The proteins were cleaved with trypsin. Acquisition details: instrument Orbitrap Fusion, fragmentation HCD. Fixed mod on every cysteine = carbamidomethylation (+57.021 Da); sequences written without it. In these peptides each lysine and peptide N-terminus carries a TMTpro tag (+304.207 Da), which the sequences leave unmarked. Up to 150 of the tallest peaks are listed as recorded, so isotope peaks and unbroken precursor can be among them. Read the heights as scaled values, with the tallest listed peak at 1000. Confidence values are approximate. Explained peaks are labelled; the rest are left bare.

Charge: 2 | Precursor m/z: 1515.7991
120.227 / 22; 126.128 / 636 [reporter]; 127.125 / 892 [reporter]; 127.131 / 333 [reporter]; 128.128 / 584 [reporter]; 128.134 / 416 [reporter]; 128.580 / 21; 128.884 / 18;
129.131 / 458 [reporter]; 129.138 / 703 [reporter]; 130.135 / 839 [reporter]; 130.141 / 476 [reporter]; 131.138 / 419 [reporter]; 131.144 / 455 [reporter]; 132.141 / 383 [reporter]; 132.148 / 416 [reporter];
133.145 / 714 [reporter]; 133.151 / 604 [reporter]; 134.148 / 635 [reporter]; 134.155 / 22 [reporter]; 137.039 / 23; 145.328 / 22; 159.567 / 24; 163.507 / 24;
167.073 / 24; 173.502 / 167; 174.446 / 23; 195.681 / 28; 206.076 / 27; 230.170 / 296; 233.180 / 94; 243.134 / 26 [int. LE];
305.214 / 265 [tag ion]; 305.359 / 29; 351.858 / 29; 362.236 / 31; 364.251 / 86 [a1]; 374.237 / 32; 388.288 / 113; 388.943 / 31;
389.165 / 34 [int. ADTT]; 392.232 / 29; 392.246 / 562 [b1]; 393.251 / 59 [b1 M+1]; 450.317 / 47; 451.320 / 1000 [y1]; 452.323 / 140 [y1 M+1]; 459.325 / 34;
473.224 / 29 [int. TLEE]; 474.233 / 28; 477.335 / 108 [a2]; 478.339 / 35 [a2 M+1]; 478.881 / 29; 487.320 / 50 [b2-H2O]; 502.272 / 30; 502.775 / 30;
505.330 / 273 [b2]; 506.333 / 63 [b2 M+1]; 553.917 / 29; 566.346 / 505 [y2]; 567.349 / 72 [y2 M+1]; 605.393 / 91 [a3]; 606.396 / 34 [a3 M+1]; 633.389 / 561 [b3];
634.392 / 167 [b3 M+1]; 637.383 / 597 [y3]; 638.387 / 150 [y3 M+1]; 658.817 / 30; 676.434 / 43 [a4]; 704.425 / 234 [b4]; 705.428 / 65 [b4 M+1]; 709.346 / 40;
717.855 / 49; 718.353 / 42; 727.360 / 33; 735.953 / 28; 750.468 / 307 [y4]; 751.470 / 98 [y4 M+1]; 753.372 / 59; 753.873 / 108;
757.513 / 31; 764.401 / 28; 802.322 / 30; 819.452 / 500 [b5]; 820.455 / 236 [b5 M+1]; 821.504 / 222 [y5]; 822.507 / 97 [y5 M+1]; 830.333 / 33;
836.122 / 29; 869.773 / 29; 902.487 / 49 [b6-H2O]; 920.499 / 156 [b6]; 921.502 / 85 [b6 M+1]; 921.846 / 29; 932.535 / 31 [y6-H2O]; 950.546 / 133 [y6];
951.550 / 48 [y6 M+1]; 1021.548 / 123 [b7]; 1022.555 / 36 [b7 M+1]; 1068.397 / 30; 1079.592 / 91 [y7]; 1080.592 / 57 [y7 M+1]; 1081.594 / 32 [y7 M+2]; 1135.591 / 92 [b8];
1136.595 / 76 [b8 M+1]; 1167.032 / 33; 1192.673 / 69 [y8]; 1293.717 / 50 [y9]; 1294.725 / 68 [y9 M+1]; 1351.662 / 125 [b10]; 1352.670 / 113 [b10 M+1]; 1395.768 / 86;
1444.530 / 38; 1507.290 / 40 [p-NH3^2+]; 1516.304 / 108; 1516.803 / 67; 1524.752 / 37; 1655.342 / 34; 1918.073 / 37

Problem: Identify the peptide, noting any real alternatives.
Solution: SLQADTTNTDTALTTLEEALADK (0.99)

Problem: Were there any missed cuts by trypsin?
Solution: No missed cleavages.

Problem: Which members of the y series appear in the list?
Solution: y1, y2, y3, y4, y5, y6, y7, y8 and y9.

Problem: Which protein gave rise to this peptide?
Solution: ELKS/Rab6-interacting/CAST family member 1 (Erc1, Q811U3), residues 575 to 597.